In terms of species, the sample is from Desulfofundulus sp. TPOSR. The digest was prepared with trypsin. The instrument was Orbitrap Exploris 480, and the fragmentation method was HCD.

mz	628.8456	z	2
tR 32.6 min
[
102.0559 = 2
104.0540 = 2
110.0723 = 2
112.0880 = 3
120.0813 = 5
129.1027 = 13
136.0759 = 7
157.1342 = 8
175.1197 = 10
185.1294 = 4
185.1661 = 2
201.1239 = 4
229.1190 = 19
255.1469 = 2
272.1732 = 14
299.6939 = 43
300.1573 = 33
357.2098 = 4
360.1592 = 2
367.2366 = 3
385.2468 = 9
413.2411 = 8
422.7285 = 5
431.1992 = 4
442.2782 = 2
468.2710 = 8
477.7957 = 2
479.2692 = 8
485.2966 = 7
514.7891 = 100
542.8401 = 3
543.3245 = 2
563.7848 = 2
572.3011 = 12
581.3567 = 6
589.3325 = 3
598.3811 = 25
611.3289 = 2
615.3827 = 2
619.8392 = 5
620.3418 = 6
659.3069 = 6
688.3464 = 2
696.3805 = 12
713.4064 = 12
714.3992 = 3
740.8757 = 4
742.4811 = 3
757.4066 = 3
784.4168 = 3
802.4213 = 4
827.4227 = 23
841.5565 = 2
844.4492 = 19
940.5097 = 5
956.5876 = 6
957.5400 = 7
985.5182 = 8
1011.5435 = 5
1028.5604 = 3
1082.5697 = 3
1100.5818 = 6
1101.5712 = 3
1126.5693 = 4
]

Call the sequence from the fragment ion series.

Since the precursor at m/z 628.8456 has charge 2+, its neutral mass is 1255.677 Da.

y ions: C-terminus first, starting mass water plus a proton (19.018):
y1 175.1197: +156.1019 = R
y2 272.1732: +97.0535 = P
y4 485.2966: +213.1234 = a mass that would fit G + R, or N + V
y5 598.3811: +113.0845 = L/I
y6 713.4064: +115.0253 = D
y7 844.4492: +131.0428 = M
y8 957.5400: +113.0908 = L/I
From the end of the y ladder to the whole peptide (MH+): 299.14 = a mass that would fit L/I + W

b ions: N-terminus first, starting mass one proton (1.007):
b2 229.1190: +228.1117 = a mass that would fit D + L/I, or E + V, or M + P
b3 300.1573: +71.0383 = A
b4 413.2411: +113.0838 = L/I
b6 659.3069: +246.0658 = a mass that would fit D + M
b(n) 985.5182: +326.2113 = a gap of unknown composition
b(n) 1082.5697: +97.0515 = P
Last b ion to whole peptide (MH+, less water): 156.10 = R

So far the sequence reads {228.1117}ALMDL{213.1234}PR, with masses in place of the unread parts. L stands for leucine or isoleucine, which have the same mass.

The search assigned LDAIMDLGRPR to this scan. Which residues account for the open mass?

LD weighs 228.111, for the gap of 228.1117.
GR weighs 213.123, for the gap of 213.1234.
Total: 1255.671 Da calculated, 1255.677 Da from the precursor.

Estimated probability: 99%
Fragment annotation:
y1 175.1197
y2 272.1732
y4 485.2966
y5 598.3811
y5²⁺ 299.6939
y6 713.4064
y6²⁺ 357.2098
y7 844.4492
y7²⁺ 422.7285
y8 957.5400
y8²⁺ 479.2692
y9²⁺ 514.7891
y10²⁺ 572.3011
b2 229.1190
b3 300.1573
b4 413.2411
b6 659.3069
b9 985.5182
b10 1082.5697
y2-NH3 255.1469
y4-NH3 468.2710
y5-NH3 581.3567
y6-NH3 696.3805
y7-NH3 827.4227
y8-NH3 940.5097
y9-NH3 1011.5435
y10-NH3 1126.5693
y10-NH3²⁺ 563.7848
a2 201.1239
a4 385.2468
precursor-H2O²⁺ 619.8392
internal AI-CO 157.1342
internal AI 185.1294
internal IMD 360.1592
internal DAIM 431.1992
immonium M 104.0540
immonium R-NH3 112.0880
precursor-H2O²⁺ 13C 620.3418